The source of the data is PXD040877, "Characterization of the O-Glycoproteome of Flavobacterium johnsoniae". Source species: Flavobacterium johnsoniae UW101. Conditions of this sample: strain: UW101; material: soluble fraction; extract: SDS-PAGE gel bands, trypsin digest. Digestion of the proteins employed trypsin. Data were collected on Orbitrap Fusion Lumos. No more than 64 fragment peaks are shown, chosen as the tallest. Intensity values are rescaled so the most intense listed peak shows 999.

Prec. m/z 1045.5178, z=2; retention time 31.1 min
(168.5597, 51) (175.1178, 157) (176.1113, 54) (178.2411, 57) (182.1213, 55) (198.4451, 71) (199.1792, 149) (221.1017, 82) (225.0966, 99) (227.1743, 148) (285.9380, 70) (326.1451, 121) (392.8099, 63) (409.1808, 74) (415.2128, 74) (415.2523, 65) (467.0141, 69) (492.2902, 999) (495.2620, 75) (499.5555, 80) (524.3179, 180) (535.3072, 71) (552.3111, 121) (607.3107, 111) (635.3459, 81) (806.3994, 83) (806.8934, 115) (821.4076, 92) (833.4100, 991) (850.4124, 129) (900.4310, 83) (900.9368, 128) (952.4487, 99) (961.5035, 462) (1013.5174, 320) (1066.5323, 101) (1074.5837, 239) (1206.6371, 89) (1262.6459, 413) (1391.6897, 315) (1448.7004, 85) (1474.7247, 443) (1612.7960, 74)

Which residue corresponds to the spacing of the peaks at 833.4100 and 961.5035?
That is a gap of 128.0935, so it matches lysine (K) (residue mass 128.0950).

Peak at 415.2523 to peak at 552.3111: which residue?
The gap equals 137.0588 and corresponds to histidine (H), which has a residue mass of 137.0589.

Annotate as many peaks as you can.
ion	m/z
y1	175.1178
a2	199.1792
int(SH)	225.0966
b2	227.1743
int(TSH)	326.1451
b4	415.2523
y4	492.2902
a5	524.3179
b5	552.3111
y5	607.3107
b6-CH4SO	635.3459
b8-CH4SO	821.4076
y7	833.4100
b9-CH4SO	952.4487
y8	961.5035
prec-CH4SO^2	1013.5174
y9	1074.5837
y11	1262.6459
y12	1391.6897
y13-CH4SO	1474.7247

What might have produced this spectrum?
#1 IITSHM[+15.9949]EGMIKPEDFGIR	confident, 99%